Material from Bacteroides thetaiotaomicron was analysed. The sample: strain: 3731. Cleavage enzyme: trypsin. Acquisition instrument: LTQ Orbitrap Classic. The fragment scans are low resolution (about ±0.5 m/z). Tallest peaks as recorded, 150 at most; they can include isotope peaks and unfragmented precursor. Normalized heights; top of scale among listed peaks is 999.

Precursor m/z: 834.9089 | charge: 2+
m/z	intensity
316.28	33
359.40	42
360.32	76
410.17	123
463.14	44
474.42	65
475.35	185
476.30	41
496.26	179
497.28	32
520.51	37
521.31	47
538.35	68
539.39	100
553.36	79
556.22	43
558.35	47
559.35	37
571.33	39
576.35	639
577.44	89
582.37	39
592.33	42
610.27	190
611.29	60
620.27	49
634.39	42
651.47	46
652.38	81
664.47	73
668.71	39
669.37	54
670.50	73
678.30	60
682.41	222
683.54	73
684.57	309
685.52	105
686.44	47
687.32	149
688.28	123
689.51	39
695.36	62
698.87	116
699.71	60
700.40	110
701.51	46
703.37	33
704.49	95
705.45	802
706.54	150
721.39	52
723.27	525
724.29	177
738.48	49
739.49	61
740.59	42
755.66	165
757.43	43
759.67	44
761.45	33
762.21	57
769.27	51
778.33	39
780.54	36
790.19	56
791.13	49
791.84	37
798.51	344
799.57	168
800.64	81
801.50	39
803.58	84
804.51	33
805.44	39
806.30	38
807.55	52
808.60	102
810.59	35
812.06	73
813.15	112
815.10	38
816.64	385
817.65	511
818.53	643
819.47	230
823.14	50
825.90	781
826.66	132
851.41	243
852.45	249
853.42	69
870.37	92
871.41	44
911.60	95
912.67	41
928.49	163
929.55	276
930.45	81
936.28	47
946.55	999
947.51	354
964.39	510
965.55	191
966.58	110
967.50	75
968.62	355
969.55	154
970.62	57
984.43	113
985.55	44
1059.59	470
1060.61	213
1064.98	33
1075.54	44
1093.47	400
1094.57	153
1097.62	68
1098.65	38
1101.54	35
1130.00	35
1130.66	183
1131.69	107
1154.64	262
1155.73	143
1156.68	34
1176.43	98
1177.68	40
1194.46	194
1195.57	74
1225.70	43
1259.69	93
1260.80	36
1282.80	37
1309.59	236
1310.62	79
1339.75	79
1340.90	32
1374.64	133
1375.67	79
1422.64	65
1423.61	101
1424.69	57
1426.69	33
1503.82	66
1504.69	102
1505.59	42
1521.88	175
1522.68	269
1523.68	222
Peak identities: [(360.32, "y3 +NVK"), (475.35, "y4 +D"), (576.35, "y5 +T"), (705.45, "y6 +E"), (818.53, "y7 +L"), (946.55, "y8 +Q"), (1059.59, "y9 +I"), (1130.66, "y10 +A"), (1259.69, "y11 +E"), (1374.64, "y12 +D"), (1521.88, "y13 +F"), (410.17, "b3 +FFD"), (610.27, "b5 +EA"), (723.27, "b6 +I"), (851.41, "b7 +Q"), (964.39, "b8 +L"), (1093.47, "b9 +E"), (1194.46, "b10 +T"), (1309.59, "b11 +D"), (1423.61, "b12 +N"), (1522.68, "b13 +V"), (558.35, "y5-H2O"), (687.32, "y6-H2O"), (928.49, "y8-H2O"), (1503.82, "y13-H2O"), (592.33, "b5-H2O"), (1075.54, "b9-H2O"), (695.36, "a6"), (1504.69, "b13-H2O or y13-NH3"), (825.90, "p-H2O++"), (476.30, "y4 iso1"), (577.44, "y5 iso1"), (611.29, "b5 iso1"), (706.54, "y6 iso1"), (724.29, "b6 iso1"), (819.47, "y7 iso1"), (947.51, "y8 iso1"), (965.55, "b8 iso1"), (1060.61, "y9 iso1"), (1094.57, "b9 iso1"), (1131.69, "y10 iso1"), (1195.57, "b10 iso1"), (1260.80, "y11 iso1"), (1310.62, "b11 iso1"), (1375.67, "y12 iso1"), (1424.69, "b12 iso1"), (1523.68, "b13 iso1")]
Possible sequences:
  FFDEAIQLETDNVK | 0.99
Mods: none | Formula: C75H113N17O26 | Calculated monoisotopic mass: 1667.8043 Da | Cleavages seen: 13 of 13 | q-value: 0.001 | Precursor neutral mass: 1667.803 Da | Order not shown by the fragments: none